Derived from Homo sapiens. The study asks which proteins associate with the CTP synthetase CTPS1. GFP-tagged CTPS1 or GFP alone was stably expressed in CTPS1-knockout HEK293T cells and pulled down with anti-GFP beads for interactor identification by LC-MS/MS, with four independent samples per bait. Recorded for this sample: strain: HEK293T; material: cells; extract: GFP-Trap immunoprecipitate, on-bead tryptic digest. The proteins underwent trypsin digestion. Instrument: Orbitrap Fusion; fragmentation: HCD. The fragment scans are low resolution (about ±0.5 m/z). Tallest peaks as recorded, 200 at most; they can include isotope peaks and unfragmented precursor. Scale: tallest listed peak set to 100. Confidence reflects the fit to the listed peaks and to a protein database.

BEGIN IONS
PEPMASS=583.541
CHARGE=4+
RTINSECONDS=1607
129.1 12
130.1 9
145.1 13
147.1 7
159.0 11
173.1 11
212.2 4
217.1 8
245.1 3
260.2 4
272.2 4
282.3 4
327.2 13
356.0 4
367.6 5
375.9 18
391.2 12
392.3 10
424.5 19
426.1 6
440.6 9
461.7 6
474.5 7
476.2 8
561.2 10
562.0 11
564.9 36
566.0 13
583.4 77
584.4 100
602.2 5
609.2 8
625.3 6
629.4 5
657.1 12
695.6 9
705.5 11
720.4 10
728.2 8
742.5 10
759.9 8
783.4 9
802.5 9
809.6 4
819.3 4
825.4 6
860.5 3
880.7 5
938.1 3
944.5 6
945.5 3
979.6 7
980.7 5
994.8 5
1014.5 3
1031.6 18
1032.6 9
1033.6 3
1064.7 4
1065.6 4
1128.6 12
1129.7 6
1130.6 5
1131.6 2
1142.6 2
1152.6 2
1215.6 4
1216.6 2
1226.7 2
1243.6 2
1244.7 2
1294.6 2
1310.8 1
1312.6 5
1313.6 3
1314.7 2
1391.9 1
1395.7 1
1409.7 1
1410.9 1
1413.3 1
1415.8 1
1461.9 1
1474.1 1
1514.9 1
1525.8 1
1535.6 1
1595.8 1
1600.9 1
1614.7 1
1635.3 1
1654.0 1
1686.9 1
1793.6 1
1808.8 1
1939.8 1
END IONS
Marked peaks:
- 147.1: y1+
- 391.2: y3+
- 629.4: y5+
- 742.5: y6+
- 944.5: y8+
- 1031.6: y9+
- 1128.6: y10+
- 564.9: y10++
- 1215.6: y11+
- 1312.6: y12+
- 657.1: y12++
- 1409.7: y13+
- 705.5: y13++
- 802.5: y15++
- 880.7: y16++
- 625.3: y17+++
- 994.8: y18++
- 720.4: y20+++
- 173.1: b2+
- 825.4: b8+
- 461.7: b9++
- 129.1: y1-H2O+
- 1014.5: y9-NH3+
- 1294.6: y12-H2O+
- 212.2: b3-H2O+
- 327.2: b4-NH3+
- 145.1: a2+
- 945.5: y8+ iso1
- 1032.6: y9+ iso1
- 1129.7: y10+ iso1
- 1216.6: y11+ iso1
- 1313.6: y12+ iso1
Sequence: ATGNDLRPPPPSPSSDLTHPM(ox)K, very strong
Mods: oxidation on M21 | Calculated monoisotopic mass: 2330.1325 Da | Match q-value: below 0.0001 | Measured neutral mass: 2330.135 Da